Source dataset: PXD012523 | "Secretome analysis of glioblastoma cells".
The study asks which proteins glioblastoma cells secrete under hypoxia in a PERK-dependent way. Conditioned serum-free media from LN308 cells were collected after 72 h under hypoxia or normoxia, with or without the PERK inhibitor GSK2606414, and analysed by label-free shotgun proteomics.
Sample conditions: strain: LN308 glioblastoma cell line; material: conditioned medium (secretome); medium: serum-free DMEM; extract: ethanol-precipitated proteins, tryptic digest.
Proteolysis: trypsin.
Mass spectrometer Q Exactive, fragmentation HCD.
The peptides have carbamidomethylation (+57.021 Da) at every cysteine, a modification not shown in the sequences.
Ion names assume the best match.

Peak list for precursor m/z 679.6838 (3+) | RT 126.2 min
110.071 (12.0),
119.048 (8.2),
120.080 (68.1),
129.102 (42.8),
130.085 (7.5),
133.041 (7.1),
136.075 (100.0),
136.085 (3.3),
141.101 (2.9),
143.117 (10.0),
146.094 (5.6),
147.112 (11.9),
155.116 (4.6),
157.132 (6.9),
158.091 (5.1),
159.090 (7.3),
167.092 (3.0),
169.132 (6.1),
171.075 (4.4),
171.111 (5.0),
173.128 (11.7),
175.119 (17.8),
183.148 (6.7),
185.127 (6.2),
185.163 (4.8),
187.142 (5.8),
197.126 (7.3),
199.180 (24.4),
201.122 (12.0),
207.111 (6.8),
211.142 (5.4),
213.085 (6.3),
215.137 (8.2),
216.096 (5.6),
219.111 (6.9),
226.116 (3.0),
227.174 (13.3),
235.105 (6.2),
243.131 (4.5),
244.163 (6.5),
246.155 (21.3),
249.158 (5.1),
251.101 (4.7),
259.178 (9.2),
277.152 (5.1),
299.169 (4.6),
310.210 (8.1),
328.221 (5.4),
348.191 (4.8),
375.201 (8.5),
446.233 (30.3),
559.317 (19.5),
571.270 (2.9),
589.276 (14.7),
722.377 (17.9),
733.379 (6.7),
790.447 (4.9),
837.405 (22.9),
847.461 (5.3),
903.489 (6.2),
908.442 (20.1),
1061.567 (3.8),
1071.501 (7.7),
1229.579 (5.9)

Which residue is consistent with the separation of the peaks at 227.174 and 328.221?
The observed gap, 101.047, agrees with the residue mass of threonine (T), 101.048.

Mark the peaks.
{"175.119": "y1", "246.155": "y2", "375.201": "y3", "446.233": "y4", "559.317": "y5", "722.377": "y6", "837.405": "y7", "908.442": "y8", "1071.501": "y9", "1229.579": "y11", "227.174": "b2", "328.221": "b3", "158.091": "y1-NH3", "310.210": "b3-H2O", "790.447": "b7-H2O", "847.461": "b8-H2O", "199.180": "a2", "157.132": "internal LA-CO", "173.128": "internal TV-CO", "185.127": "internal LA", "187.142": "internal LT-CO", "197.126": "internal LT-H2O", "201.122": "internal TV", "207.111": "internal AY-CO", "215.137": "internal LT", "219.111": "internal FA", "235.105": "internal AY", "249.158": "internal YL-CO", "277.152": "internal YL", "348.191": "internal TVF", "120.080": "imm. F", "136.075": "imm. Y"}

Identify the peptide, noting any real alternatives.
1) LLTVFAYGTYADYLAEAR [confident, 99%]

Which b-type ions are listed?
b2 and b3.